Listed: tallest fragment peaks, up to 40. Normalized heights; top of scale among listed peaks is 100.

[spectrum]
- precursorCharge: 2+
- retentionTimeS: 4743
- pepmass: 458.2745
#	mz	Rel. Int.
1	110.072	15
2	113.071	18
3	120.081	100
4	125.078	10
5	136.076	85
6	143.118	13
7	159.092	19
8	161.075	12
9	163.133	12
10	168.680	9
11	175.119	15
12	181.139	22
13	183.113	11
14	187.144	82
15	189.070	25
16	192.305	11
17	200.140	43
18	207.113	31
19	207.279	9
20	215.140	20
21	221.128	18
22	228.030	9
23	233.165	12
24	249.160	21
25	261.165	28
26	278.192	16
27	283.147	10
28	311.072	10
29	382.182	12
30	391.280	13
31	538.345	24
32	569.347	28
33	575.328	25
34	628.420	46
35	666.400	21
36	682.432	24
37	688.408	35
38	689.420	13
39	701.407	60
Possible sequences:
1. TLYFLPR[Label:13C(6)] (0.99)
Modified residues: a heavy SILAC label on R7
Error: +2.5 ppm
Bond coverage: 5 of 6
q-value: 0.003
Protein match: DNA polymerase alpha catalytic subunit (POLA1, P09884)
Location: 386-392
Precursor neutral mass: 914.534 Da
Peak identities: Imm-F 120.08, Imm-Y 136.08, y1 181.14, a2 187.14, b2 215.14, y2-NH3 261.17, y2 278.19, y3 391.28, y4 538.35, y5 701.41

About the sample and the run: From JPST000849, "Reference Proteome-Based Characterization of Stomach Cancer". The sample analysed here came from Homo sapiens. enzyme=trypsin. Note that the data were acquired on Q Exactive with HCD fragmentation.